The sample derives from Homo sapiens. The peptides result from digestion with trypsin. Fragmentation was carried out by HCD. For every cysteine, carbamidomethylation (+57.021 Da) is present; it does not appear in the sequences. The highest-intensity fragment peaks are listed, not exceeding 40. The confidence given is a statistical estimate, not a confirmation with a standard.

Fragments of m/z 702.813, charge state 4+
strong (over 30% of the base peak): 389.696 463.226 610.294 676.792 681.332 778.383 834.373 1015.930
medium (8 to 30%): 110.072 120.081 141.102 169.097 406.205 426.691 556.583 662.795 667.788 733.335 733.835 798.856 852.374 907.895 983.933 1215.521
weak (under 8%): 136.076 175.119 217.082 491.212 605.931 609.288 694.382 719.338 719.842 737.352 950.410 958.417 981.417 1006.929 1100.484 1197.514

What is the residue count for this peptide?
24 residues.

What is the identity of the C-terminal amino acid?
Arginine, written R.

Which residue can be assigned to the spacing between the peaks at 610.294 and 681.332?
Subtraction gives 71.038, which matches the residue mass of alanine (A) (71.037).

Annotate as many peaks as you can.
175.12: y1 | 406.21: y4 | 463.23: y5 | 610.29: y6 | 681.33: y7 | 778.38: y8 | 389.70: y8^2 | 1100.48: y20^2 | 609.29: b4 | 737.35: b5 | 852.37: b6 | 426.69: b6^2 | 981.42: b7 | 491.21: b7^2 | 1215.52: b9 | 676.79: b10^2 | 733.34: b11^2 | 798.86: b12^2 | 834.37: b13^2 | 556.58: b13^3 | 907.90: b14^2 | 958.42: b15^2 | 1015.93: b16^2 | 719.34: b5-18 | 1197.51: b9-18 | 667.79: b10-18^2 | 1006.93: b16-18^2 | 141.10: internal PA-28 | 169.10: internal PA | 217.08: internal TD | 110.07: imm. H | 120.08: imm. F | 733.84: b11^2 13C

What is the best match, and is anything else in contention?
RHEWQDEFSHIMAM(ox)TDPAFGSSGR - 0.99

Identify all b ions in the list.
b4, b5, b6, b7, b9, b10, b11, b12, b13, b14, b15 and b16.